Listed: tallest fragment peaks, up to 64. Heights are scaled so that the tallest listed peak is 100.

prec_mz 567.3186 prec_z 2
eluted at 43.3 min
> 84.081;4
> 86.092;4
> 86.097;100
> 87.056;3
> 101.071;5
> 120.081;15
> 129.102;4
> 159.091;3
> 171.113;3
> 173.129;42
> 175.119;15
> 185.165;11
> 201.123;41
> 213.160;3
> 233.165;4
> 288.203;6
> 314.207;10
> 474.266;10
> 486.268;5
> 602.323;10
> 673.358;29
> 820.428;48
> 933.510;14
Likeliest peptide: SLIFAQGELR
Posterior probability: 99%
Lower-ranked matches: n/a
Intensity explained: 89%; Bonds covered: 7 of 9; From protein: PaaI-family thioesterase-like protein (CCNA_03564, A0A0H3CFA2); Observed mass: 1132.623 Da; Order not fixed by the main ion series: S1-L2, G7-E8
Labelled peaks:
y1 +R	175.119
y2 +L	288.203
y4 +GE	474.266
y5 +Q	602.323
y6 +A	673.358
y7 +F	820.428
y8 +I	933.510
b2 +SL	201.123
b3 +I	314.207
a2	173.129
immonium L/I	86.097
immonium Q	101.071
immonium F	120.081

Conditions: The sample was prepared from Caulobacter vibrioides. Sample details: strain: NA1000 derivative; material: cells; extract: anti-FLAG co-immunoprecipitation after formaldehyde crosslinking. The protein sample was treated with trypsin for digestion. MS2 spectra: HCD, acquired on Q Exactive Plus.